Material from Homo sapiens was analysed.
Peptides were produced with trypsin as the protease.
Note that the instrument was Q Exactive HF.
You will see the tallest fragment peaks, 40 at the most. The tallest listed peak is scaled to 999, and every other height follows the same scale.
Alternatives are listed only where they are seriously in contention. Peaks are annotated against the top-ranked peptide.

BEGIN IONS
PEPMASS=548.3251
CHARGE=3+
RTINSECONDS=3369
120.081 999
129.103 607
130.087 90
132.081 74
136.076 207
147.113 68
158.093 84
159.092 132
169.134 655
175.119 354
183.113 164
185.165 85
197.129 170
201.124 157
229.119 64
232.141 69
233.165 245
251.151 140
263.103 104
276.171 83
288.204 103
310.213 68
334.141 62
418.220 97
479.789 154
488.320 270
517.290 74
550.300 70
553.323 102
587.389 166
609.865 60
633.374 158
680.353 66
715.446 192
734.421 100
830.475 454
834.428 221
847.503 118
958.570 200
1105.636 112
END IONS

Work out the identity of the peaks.
y1 +R	175.119
y2 +L	288.204
y4 +SI	488.320
y5 +V	587.389
y6 +Q	715.446
y7 +D	830.475
y8 +K	958.570
y8²⁺	479.789
y9 +F	1105.636
y9²⁺	553.323
y10²⁺ +L	609.865
b2 +LD	229.119
y1-NH3	158.093
a2	201.124
int PV-CO	169.134
int PV	197.129
int FK	276.171
int PVL	310.213
Imm-F	120.081

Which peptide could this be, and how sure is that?
LDPVLFKDQVSILR, probability 0.99

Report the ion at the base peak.
The peak at m/z 120.081 is the ion Imm-F, which here means the immonium ion of phenylalanine.